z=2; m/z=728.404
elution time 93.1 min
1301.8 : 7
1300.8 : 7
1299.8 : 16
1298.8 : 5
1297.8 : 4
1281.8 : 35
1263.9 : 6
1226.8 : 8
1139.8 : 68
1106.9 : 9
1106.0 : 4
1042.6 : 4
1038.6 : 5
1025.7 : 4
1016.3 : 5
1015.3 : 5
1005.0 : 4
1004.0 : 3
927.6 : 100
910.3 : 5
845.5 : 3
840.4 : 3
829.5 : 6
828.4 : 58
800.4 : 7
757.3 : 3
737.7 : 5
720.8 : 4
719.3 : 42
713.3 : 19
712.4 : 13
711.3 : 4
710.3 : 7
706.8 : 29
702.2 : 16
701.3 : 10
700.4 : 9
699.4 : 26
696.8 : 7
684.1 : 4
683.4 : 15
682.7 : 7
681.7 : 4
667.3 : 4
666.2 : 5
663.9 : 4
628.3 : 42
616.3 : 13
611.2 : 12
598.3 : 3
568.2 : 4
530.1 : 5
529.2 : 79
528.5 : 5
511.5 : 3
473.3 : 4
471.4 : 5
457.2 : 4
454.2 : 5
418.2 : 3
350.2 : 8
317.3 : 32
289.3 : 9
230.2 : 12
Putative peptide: [TMT6plex]-SPDSLVPLGADR
P(correct): 99%
Alternatives: none
Mods: a TMT 6/10/11-plex tag on the N-terminus; Theoretical neutral mass: 1454.7932 Da; Share of listed intensity explained: 63%; Bonds covered: 7 of 11; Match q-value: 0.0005; Protein match: Eukaryotic translation initiation factor 5 (PAPYR_3947, A0ABQ8UN48); Protein positions: 1393-1404; Stretches of unproven order: L5-V6, P7-L8, G9-D11
Peaks accounted for:
* 289.3 = a(1)
* 317.3 = b(1)
* 418.2 = y(4)
* 529.2 = b(3)
* 530.1 = b(3) M+1
* 598.3 = b(4)-H2O
* 611.2 = y(6)-NH3
* 616.3 = b(4)
* 628.3 = y(6)
* 701.3 = a(5)
* 712.4 = b(5)-NH3
* 719.3 = precursor-H2O^2
* 828.4 = b(6)
* 829.5 = b(6) M+1
* 840.4 = y(8)
* 927.6 = y(9)
* 1025.7 = y(10)-NH3
* 1038.6 = b(8)
* 1042.6 = y(10)
* 1139.8 = y(11)
* 1281.8 = b(11)

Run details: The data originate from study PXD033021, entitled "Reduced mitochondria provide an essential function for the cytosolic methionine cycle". Taxonomy: Paratrimastix pyriformis. Sample details: material: cells; tmt channels: differential centrifugation subcellular fractions (LOPIT). Proteolysis was carried out with trypsin. Fragmentation was carried out by CID, with Orbitrap Fusion as the instrument. Fragment masses are of low resolution, good to about 0.5 m/z.